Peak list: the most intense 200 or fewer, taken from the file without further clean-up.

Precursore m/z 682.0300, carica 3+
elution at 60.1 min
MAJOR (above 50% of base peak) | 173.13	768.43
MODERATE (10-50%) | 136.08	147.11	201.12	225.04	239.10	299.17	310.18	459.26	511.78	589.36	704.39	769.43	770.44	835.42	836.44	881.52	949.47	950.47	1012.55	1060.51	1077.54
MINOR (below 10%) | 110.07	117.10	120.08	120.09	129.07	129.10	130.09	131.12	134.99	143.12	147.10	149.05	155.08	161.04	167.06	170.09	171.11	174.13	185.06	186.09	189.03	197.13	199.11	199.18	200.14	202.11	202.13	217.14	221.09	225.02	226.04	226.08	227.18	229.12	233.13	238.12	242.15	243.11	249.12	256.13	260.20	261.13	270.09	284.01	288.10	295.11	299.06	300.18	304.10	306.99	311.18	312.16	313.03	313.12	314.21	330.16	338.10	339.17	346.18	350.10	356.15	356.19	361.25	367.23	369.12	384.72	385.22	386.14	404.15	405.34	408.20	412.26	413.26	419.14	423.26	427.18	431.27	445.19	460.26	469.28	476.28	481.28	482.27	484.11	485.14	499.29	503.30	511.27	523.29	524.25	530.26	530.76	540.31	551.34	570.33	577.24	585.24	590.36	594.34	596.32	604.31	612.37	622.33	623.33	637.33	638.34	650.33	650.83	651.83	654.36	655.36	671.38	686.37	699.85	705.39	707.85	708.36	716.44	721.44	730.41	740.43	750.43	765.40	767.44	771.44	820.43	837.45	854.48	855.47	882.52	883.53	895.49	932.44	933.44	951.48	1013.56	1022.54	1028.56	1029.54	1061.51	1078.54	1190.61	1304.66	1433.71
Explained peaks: 129.10 y1-H2O, 130.09 y1-NH3, 147.11 y1, 173.13 a2, 174.13 a2 M+1, 201.12 b2, 202.13 b2 M+1, 260.20 y2, 299.17 internal-LGQ, 300.18 internal-LGQ M+1, 314.21 b3, 356.19 internal-IQN, 361.25 y3, 412.26 internal-ILGQ, 413.26 internal-ILGQ M+1, 445.19 internal-DLDT, 469.28 internal-IQNL, 476.28 y4, 481.28 b5-H2O, 499.29 b5, 530.26 y9-H2O²⁺, 530.76 y9-H2O²⁺ M+1, 589.36 y5, 590.36 y5 M+1, 686.37 y6-H2O, 704.39 y6, 705.39 y6 M+1, 707.85 y12-H2O²⁺, 708.36 y12-H2O²⁺ M+1, 740.43 b7, 835.42 y7, 854.48 b8, 932.44 y8-NH3, 933.44 y8-NH3 M+1, 949.47 y8, 950.47 y8 M+1, 951.48 y8 M+2, 1022.54 prec²⁺, 1060.51 y9-NH3, 1061.51 y9-NH3 M+1, 1077.54 y9, 1078.54 y9 M+1, 1190.61 y10, 1304.66 y11
Top candidate: SILGQIQNLQNMDLDTIK, probability 99%
Elemental formula: C87H150N24O30S; Calculated mass: 2043.0670 Da; Precursor error: +0.6 ppm; Share of listed intensity explained: 41%; Measured neutral mass: 2043.068 Da

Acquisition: Species: Homo sapiens. The peptide ions were fragmented by HCD.